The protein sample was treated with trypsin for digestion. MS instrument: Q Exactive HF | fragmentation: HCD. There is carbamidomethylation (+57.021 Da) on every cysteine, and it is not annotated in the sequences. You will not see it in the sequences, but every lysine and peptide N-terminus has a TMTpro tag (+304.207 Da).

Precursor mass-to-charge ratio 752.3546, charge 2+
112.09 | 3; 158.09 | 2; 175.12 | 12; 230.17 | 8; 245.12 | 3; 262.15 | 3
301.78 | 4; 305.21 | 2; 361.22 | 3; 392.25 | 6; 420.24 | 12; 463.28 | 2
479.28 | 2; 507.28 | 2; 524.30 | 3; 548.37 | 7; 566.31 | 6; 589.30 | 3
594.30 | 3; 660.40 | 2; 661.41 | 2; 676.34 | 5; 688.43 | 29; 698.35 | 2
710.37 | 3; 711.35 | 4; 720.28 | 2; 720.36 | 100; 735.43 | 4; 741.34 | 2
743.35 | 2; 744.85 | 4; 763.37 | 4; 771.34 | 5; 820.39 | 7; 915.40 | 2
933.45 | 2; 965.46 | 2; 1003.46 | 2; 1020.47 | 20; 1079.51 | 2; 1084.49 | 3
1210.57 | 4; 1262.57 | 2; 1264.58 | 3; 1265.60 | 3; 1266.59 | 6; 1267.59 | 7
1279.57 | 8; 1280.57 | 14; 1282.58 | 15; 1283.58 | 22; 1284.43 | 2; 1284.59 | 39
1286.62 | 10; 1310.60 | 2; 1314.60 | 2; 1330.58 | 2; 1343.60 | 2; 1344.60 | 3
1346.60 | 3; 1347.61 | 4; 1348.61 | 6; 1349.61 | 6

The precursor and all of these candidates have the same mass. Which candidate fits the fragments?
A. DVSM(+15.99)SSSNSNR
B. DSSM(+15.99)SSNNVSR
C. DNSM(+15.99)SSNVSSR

The answer is B. Ion types: b and y; matched: 3 for A, 12 for B and 4 for C.

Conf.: 0.99
Explained peaks: 175.12 (y1), 262.15 (y2), 361.22 (y3), 589.30 (y5), 676.34 (y6), 763.37 (y7), 1084.49 (y10), 420.24 (b1), 507.28 (b2), 594.30 (b3), 741.34 (b4), 915.40 (b6), 158.09 (y1-NH3), 245.12 (y2-NH3), 933.45 (y9-CH4SO), 1020.47 (y10-CH4SO), 1265.60 (b10-CH4SO), 392.25 (a1), 479.28 (a2), 566.31 (a3), 720.36 (p-CH4SO++), 743.35 (p-H2O++), 112.09 (immonium R-NH3), 305.21 (tag ion)